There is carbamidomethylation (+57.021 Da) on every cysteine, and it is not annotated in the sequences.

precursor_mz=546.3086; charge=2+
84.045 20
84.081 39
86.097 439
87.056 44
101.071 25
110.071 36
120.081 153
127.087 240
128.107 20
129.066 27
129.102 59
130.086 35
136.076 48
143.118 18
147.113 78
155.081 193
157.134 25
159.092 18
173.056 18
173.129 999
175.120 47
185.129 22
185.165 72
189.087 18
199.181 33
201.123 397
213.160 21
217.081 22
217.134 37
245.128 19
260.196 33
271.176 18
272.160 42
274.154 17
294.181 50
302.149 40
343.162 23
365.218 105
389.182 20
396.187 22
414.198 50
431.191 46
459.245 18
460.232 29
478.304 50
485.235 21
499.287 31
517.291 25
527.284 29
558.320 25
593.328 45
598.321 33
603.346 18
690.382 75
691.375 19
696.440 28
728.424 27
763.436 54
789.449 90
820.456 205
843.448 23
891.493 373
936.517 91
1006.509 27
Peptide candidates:
1. SLAGGLDIAFK	99%
Observed mass: 1090.603 Da
Assignments: 147.113 = y1; 294.181 = y2; 365.218 = y3; 478.304 = y4; 593.328 = y5; 763.436 = y7; 820.456 = y8; 891.493 = y9; 201.123 = b2; 272.160 = b3; 499.287 = b6; 129.102 = y1-H2O; 130.086 = y1-NH3; 173.129 = a2; 101.071 = internal-AG-CO; 129.066 = internal-AG; 157.134 = internal-LA-CO; 185.129 = internal-LA; 343.162 = internal-GGLD; 84.081 = imm(K-NH3); 86.097 = imm(L/I); 120.081 = imm(F)
Further peaks fit a co-eluting peptide: LVSEGFYDGIVFHR (3+), giving 175.120 = y1; 213.160 = b2; 459.245 = y3; 728.424 = y6; 843.448 = y7; 1006.509 = y8

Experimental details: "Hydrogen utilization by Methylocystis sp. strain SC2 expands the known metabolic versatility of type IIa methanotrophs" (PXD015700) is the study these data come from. Derived from Methylocystis hydrogenophila. Recorded for this sample: strain: SC2; material: cells. The sample was digested using trypsin. Note that the instrument was Q Exactive.